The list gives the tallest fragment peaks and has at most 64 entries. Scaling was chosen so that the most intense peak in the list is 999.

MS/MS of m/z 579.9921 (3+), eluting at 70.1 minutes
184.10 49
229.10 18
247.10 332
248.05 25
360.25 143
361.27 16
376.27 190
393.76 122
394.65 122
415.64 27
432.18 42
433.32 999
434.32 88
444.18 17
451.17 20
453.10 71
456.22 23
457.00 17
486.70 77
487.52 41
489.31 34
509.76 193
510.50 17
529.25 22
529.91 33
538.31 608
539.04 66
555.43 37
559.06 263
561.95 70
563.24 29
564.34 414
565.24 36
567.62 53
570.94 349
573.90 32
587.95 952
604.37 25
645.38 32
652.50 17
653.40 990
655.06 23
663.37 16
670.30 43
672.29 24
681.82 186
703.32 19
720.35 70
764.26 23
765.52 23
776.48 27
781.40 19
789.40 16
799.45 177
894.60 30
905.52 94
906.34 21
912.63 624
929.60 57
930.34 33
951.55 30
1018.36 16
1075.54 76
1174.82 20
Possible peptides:
1. (tmt)-GFENVELGVMGK(tmt) 0.99
Formula: C72[13C]8H130N16[15N]2O22S; Calculated monoisotopic mass: 1736.9537 Da; Error: +0.5 ppm; Share of listed intensity explained: 47%; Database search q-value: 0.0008; Residues whose order the peaks leave open: G1-E3, N4-V5
Peak annotations:
184.10 49 ?
229.10 18 ?
247.10 332 ?
248.05 25 ?
360.25 143 ?
361.27 16 ?
376.27 190 y1+
393.76 122 ?
394.65 122 ?
415.64 27 ?
432.18 42 ?
433.32 999 y2+
434.32 88 ?
444.18 17 ?
451.17 20 ?
453.10 71 ?
456.22 23 ?
457.00 17 ?
486.70 77 ?
487.52 41 ?
489.31 34 ?
509.76 193 b7++
510.50 17 ?
529.25 22 b8-H2O++
529.91 33 ?
538.31 608 b8++
539.04 66 ?
555.43 37 ?
559.06 263 ?
561.95 70 ?
563.24 29 b3+
564.34 414 y3+
565.24 36 y3+ 13C
567.62 53 ?
570.94 349 ?
573.90 32 ?
587.95 952 b9++
604.37 25 ?
645.38 32 y4-H2O+
652.50 17 ?
653.40 990 ?
655.06 23 ?
663.37 16 y4+
670.30 43 ?
672.29 24 ?
681.82 186 b11++
703.32 19 ?
720.35 70 y5+
764.26 23 ?
765.52 23 ?
776.48 27 b5+
781.40 19 ?
789.40 16 ?
799.45 177 ?
894.60 30 ?
905.52 94 b6+
906.34 21 b6+ 13C
912.63 624 ?
929.60 57 ?
930.34 33 ?
951.55 30 ?
1018.36 16 ?
1075.54 76 b8+
1174.82 20 ?

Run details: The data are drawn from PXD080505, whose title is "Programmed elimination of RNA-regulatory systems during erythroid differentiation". Organisms in this study: Homo sapiens and Mus musculus. Sample conditions: material: sorted blood reticulocytes; method: TMT multiplexed, SPS-MS3 with FAIMS; fraction: BPRP fraction 09. Digestion was done with trypsin. The data were collected using CID fragmentation. Fragments were measured at unit resolution, so match them within 0.5 m/z.